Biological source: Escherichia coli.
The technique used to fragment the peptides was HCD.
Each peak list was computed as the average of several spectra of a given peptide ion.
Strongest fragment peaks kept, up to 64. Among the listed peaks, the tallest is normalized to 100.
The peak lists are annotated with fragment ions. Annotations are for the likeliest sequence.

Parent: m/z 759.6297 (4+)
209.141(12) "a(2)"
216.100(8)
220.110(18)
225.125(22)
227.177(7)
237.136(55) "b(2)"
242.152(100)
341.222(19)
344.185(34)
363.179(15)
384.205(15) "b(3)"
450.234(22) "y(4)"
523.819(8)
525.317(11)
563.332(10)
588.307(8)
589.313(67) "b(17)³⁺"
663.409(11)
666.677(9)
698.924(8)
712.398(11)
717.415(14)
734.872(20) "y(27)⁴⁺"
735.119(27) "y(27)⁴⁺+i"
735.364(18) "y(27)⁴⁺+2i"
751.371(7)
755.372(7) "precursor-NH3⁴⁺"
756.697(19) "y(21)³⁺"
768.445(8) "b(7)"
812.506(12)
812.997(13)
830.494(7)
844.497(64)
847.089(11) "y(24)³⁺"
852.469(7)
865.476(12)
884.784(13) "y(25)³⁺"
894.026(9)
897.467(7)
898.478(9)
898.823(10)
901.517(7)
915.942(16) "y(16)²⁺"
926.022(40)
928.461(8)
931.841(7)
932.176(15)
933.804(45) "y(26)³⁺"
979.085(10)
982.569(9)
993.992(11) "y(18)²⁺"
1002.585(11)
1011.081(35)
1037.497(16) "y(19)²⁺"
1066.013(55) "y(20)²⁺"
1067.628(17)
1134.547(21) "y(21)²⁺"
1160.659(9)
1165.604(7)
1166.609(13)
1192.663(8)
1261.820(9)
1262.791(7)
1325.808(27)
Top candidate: VHFISALHGSGVGNLFESVREAYDSSTR, 0.90
PTMs: none
Calculated monoisotopic mass: 3034.4897 Da
Intensity explained: 39%
Bond coverage: 11 of 27
Source protein: GTPase Der (der, P0A6P5)